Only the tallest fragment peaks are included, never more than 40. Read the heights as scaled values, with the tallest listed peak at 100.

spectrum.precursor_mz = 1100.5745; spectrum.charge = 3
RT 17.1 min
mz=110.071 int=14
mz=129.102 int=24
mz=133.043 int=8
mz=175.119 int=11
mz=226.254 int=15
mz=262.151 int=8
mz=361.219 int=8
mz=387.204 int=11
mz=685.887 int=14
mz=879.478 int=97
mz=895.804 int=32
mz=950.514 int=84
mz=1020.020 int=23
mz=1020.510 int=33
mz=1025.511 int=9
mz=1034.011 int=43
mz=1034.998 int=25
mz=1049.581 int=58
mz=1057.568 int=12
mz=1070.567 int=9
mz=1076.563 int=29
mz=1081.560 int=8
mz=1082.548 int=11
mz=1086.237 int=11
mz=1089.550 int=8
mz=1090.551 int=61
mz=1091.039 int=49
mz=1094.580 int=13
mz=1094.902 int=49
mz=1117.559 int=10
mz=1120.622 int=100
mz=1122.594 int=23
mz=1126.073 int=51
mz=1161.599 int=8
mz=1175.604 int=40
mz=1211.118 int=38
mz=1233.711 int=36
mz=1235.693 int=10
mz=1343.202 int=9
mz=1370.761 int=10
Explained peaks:
- y1, 175.119
- y2, 262.151
- y3, 361.219
- y8, 879.478
- y9, 950.514
- y10, 1049.581
- y11, 1120.622
- y12, 1233.711
- y13, 1370.761
- y13²⁺, 685.887
- y25²⁺, 1343.202
- b3, 387.204
- b18²⁺, 1034.011
- b19²⁺, 1090.551
- b20²⁺, 1126.073
- b21²⁺, 1175.604
- b22²⁺, 1211.118
- b11-H2O, 1235.693
- b20-NH3²⁺, 1117.559
- parent-H2O³⁺, 1094.580
- parent-NH3³⁺, 1094.902
- imm(H), 110.071
- imm(C(cam)), 133.043
Proposed peptides: {"LLC(cam)LDGTRKPVTEAQSC(cam)HLAVAPNHAVVSR": 0.90}
Modifications: carbamidomethylation on C3 and carbamidomethylation on C17; Elemental formula: C140H235N45O43S2; Precursor mass error: -0.3 ppm; Bonds covered: 11 of 29; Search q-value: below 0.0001; Measured neutral mass: 3298.702 Da

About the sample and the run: Protease: trypsin. The data come from Orbitrap Exploris 480.